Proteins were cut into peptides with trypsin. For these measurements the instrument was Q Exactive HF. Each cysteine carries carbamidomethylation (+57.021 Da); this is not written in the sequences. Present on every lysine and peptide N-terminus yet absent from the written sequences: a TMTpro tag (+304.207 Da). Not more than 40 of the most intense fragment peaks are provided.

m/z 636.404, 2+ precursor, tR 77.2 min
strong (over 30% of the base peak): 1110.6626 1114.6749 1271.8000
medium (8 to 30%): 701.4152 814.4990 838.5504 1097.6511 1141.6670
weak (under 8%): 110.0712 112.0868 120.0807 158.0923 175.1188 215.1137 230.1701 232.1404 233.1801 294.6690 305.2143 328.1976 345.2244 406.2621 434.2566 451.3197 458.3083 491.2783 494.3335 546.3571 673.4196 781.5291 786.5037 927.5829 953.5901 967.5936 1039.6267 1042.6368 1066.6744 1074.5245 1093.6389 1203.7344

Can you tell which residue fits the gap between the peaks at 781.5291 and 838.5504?
A residue mass of 57.0215, that of glycine (G), matches the observed gap of 57.0213.

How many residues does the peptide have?
It contains 9 residues.

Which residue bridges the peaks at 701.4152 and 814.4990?
Observed difference: 113.0838. Matching residue: leucine or isoleucine (L/I). Residue mass: 113.0841.

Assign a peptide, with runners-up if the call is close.
- EGPLLILGR (secure)

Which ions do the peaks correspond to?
{"175.1188": "y1", "232.1404": "y2", "345.2244": "y3", "458.3083": "y4", "781.5291": "y7", "838.5504": "y8", "434.2566": "b1", "491.2783": "b2", "701.4152": "b4", "814.4990": "b5", "927.5829": "b6", "158.0923": "y1-NH3", "215.1137": "y2-NH3", "328.1976": "y3-NH3", "406.2621": "a1", "673.4196": "a4", "786.5037": "a5", "1271.8000": "p", "112.0868": "imm(R-NH3)", "305.2143": "cleaved tag"}

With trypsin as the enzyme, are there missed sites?
None were missed.

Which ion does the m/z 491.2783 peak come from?
m/z 491.2783 is assigned as b2, that is, the first 2 residues (EG), charge 1+.